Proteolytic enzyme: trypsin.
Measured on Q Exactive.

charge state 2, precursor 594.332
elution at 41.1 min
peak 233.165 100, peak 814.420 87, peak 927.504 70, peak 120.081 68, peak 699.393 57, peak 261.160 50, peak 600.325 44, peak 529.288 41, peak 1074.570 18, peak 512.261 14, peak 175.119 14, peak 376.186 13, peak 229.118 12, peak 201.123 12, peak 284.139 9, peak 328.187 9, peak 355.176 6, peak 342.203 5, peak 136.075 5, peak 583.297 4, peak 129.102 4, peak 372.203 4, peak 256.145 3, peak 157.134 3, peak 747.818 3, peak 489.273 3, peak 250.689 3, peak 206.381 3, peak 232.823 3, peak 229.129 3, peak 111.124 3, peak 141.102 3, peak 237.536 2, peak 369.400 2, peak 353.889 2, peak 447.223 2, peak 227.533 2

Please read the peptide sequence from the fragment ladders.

Precursor m/z = 594.332, charge = 2+, neutral mass = 1186.649 Da.

y series (read from the C-terminus; start 19.018, water plus a proton):
y1 175.119: +156.101 = R
y ion 529.288: +354.169 = a gap of unknown composition
y ion 600.325: +71.037 = A
y ion 699.393: +99.068 = V
y ion 814.420: +115.027 = D
y ion 927.504: +113.084 = L/I
y ion 1074.570: +147.066 = F
From the end of the y ladder to the whole peptide (MH+): 113.09 = L/I

b ions in order from the N-terminus, measured from a proton (1.007):
b2 261.160: +260.153 = a mass that would fit F + L/I
b4 489.273: +228.113 = a mass that would fit D + L/I, or E + V, or M + P

Combined: LFLDVA{354.169}R. These steps give only the mass of each gap. L is written for L/I.

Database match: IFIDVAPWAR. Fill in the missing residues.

Gap 354.169 -> PWA (354.169)
The peptide's calculated mass is 1186.650 Da.

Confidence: 0.99
Fragment ions: 120.081: imm F, 175.119: y1+, 201.123: internal-ID-CO, 229.118: internal-ID, 229.129: y2-NH3+, 233.165: a2+, 256.145: internal-PW-CO, 261.160: b2+, 284.139: internal-PW, 328.187: internal-IDV, 355.176: internal-APW, 376.186: internal-FID, 489.273: b4+, 512.261: y4-NH3+, 529.288: y4+, 583.297: y5-NH3+, 600.325: y5+, 699.393: y6+, 814.420: y7+, 927.504: y8+, 1074.570: y9+